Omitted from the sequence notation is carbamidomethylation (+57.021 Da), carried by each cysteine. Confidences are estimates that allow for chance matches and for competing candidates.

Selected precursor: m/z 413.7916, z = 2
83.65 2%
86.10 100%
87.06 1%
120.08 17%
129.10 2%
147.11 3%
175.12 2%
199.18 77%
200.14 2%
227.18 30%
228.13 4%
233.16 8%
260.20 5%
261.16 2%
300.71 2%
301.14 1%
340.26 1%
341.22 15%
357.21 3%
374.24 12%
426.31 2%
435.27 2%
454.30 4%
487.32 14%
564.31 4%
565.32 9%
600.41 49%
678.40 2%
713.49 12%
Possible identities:
1) LLLLNLK - 98%
Elemental formula: C40H75N9O9
Calculated monoisotopic mass: 825.5688 Da
Matched intensity: 87%
Backbone bonds with an ion: 6 of 6
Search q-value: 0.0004
Stretches of unproven order: none
Annotated peaks:
83.65 2% = unknown
86.10 100% = immonium L/I
87.06 1% = immonium N
120.08 17% = unknown
129.10 2% = y1-18
147.11 3% = y1
175.12 2% = unknown
199.18 77% = a2
200.14 2% = internal-LN-28
227.18 30% = b2
228.13 4% = internal-LN
233.16 8% = unknown
260.20 5% = y2
261.16 2% = unknown
300.71 2% = y5^2
301.14 1% = unknown
340.26 1% = b3
341.22 15% = internal-LLN
357.21 3% = y3-17
374.24 12% = y3
426.31 2% = unknown
435.27 2% = unknown
454.30 4% = internal-LLLN
487.32 14% = y4
564.31 4% = unknown
565.32 9% = unknown
600.41 49% = y5
678.40 2% = unknown
713.49 12% = y6

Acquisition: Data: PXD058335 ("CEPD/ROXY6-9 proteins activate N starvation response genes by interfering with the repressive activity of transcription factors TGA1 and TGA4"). Sample source (organism): Arabidopsis thaliana. Roots labeled with 150 µM biotin for 1 h; streptavidin bead enrichment of biotinylated proteins, SDS-PAGE in-gel trypsin digest, C18 StageTip cleanup; nanoLC-MS/MS on Q Exactive HF, DDA top10 HCD. Cleaved with trypsin. The mass spectrometer used for acquisition was Q Exactive HF. Charge deconvolution was applied to those fragments whose charge was readable.